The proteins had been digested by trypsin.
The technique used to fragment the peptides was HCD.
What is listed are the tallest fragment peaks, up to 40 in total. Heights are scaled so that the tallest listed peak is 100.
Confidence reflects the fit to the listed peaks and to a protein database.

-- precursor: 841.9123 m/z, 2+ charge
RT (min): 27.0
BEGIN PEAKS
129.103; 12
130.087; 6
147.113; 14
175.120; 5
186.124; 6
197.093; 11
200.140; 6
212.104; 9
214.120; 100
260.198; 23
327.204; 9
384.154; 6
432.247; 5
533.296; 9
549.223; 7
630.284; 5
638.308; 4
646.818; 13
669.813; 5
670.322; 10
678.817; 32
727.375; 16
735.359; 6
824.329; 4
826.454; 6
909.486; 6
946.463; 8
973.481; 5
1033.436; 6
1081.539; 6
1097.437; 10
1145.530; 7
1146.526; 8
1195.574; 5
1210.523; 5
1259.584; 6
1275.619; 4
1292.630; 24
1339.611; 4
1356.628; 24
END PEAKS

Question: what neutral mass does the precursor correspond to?
That works out to 1681.810 Da: (m/z − 1.00728) × 2.

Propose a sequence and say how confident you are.
1) VNLPNGDM(ox)VGHTGDIK (very high, 99%)

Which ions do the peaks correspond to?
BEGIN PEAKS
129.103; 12 y1-H2O
130.087; 6 y1-NH3
147.113; 14 y1
175.120; 5 unassigned
186.124; 6 a2
197.093; 11 b2-NH3
200.140; 6 unassigned
212.104; 9 internal PN
214.120; 100 b2
260.198; 23 y2
327.204; 9 b3
384.154; 6 internal PNGD
432.247; 5 y4
533.296; 9 y5
549.223; 7 unassigned
630.284; 5 y12++
638.308; 4 unassigned
646.818; 13 y13-CH4SO++
669.813; 5 y13-H2O++
670.322; 10 unassigned
678.817; 32 y13++
727.375; 16 y7
735.359; 6 y14++
824.329; 4 unassigned
826.454; 6 unassigned
909.486; 6 y9-CH4SO
946.463; 8 unassigned
973.481; 5 y9
1033.436; 6 unassigned
1081.539; 6 y11-CH4SO
1097.437; 10 unassigned
1145.530; 7 y11
1146.526; 8 y11 isotope
1195.574; 5 y12-CH4SO
1210.523; 5 unassigned
1259.584; 6 y12
1275.619; 4 unassigned
1292.630; 24 y13-CH4SO
1339.611; 4 y13-NH3
1356.628; 24 y13
END PEAKS

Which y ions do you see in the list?
y1, y2, y4, y5, y7, y9, y11, y12, y13 and y14.

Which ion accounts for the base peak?
The ion b2 accounts for m/z 214.120: the first 2 residues (VN), charge 1+.

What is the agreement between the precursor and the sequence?
By calculation the m/z is 841.9120, which means an error of +0.4 ppm.